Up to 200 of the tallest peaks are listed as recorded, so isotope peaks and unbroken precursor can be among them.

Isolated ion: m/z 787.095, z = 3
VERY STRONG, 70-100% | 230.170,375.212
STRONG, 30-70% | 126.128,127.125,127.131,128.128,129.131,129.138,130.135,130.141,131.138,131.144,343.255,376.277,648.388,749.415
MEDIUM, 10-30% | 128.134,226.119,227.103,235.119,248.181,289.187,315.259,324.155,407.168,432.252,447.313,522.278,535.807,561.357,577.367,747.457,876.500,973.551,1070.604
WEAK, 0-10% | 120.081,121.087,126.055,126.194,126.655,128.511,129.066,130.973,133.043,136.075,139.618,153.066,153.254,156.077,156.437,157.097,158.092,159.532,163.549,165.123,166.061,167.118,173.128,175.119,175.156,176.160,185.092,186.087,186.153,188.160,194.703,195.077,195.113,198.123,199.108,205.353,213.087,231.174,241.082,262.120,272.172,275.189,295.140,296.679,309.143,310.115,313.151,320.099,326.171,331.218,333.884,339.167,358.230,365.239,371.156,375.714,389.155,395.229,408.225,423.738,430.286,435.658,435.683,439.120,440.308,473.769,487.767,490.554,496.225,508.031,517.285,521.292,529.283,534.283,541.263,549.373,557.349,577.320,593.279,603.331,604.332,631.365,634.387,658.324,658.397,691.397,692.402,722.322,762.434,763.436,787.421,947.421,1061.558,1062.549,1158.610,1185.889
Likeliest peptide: [+229.1629]-IPHGDPQSLDPPEVSNAK[+229.1629]
Estimated probability: 99%
Modified residues: a TMT 6/10/11-plex tag on the N-terminus and a TMT 6/10/11-plex tag on K18; Elemental formula: C98[13C]8H169N25[15N]2O33; Monoisotopic mass: 2358.2585 Da; Matched intensity: 75%; Protein match: A-type potassium channel modulatory protein DPP6 (Dpp6, P46101); Protein positions: 218-235; Measured neutral mass: 2358.263 Da; Residues whose order the peaks leave open: L9-D10
What each peak is:
  126.128 tag reporter
  127.125 tag reporter
  127.131 tag reporter
  128.128 tag reporter
  128.134 tag reporter
  129.131 tag reporter
  129.138 tag reporter
  130.135 tag reporter
  130.141 tag reporter
  131.138 tag reporter
  131.144 tag reporter
  158.092 int(NA-CO)
  167.118 int(PP-CO)
  185.092 int(DP-CO)
  186.087 int(NA)
  195.113 int(PP)
  198.123 int(PQ-CO)
  199.108 int(PE-CO)
  213.087 int(DP)
  226.119 int(PQ)
  227.103 int(PE)
  230.170 whole tag
  231.174 whole tag+i
  235.119 int(PH)
  289.187 b3(2+)
  295.140 int(PQS-H2O)
  310.115 int(HGD)
  313.151 int(PQS)
  315.259 a1
  324.155 int(PPE)
  326.171 int(LDP)
  343.255 b1
  375.212 b5(2+)
  375.714 b5(2+)+i
  376.277 y1
  407.168 int(PHGD)
  423.738 b6(2+)
  430.286 y2-NH3
  440.308 b2
  447.313 y2
  487.767 b7(2+)
  522.278 b8-H2O(2+)
  535.807 y8(2+)
  541.263 int(PQSLD)
  549.373 a3
  561.357 y3
  577.367 b3
  631.365 y4-NH3
  634.387 b4
  648.388 y4
  747.457 y5
  749.415 b5
  876.500 y6
  973.551 y7
  1061.558 b8
  1070.604 y8

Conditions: The specimen is from Rattus norvegicus. Sample conditions: material: whole brain. Digested with trypsin. The instrument in this experiment was Orbitrap Fusion; ions were fragmented by HCD.